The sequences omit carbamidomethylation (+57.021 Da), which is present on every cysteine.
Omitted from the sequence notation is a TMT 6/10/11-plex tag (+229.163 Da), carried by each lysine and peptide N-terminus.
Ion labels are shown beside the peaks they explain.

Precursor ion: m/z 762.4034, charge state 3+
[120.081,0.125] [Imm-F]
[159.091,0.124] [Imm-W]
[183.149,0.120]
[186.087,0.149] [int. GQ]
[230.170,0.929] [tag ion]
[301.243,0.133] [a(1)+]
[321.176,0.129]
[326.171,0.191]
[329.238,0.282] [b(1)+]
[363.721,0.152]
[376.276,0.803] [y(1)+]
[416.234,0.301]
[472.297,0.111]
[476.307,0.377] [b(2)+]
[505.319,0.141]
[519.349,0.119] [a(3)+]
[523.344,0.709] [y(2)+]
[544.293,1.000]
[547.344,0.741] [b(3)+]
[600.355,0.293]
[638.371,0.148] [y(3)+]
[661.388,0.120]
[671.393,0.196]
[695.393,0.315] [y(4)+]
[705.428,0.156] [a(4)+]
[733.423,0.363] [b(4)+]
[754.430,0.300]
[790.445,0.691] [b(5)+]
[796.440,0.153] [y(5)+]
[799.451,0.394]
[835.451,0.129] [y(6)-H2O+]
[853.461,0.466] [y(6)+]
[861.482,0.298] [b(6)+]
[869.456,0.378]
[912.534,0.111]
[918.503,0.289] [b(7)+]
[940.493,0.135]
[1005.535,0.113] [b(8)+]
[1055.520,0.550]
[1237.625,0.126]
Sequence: VFAWGAGSEGQLGTGDFK 99%
Modified residues: only the fixed ones
Formula: C99[13C]8H159N23[15N]2O30
Precursor error: -0.4 ppm
Backbone bonds with an ion: 14 of 17
Measured neutral mass: 2284.188 Da
Residues whose order the peaks leave open: E9-L12

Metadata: Sample origin: Sus scrofa domesticus. The proteins had been digested by trypsin. Which instrument and fragmentation? Orbitrap Fusion Lumos and HCD.